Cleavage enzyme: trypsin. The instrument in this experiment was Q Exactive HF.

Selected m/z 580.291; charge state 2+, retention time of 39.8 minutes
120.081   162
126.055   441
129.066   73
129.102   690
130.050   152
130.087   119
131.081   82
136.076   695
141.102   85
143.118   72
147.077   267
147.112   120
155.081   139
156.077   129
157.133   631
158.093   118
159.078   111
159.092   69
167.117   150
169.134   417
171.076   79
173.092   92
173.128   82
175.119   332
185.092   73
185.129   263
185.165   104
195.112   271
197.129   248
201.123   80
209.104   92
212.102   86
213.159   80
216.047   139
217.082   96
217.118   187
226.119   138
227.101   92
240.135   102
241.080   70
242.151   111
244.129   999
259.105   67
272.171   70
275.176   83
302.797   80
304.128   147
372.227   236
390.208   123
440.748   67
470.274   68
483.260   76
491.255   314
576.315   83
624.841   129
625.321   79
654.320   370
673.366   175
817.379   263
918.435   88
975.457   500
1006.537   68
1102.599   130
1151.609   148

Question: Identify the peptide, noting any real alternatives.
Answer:
1. ALGTYYTTGGR [99%]

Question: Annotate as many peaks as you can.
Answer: 136.076 = imm. Y, 157.133 = a2, 975.457 = y9, 654.320 = y6, 175.119 = y1, 491.255 = y5, 185.129 = b2, 817.379 = y7, 167.117 = b2-H2O, 390.208 = y4, 158.093 = y1-NH3, 242.151 = b3, 918.435 = y8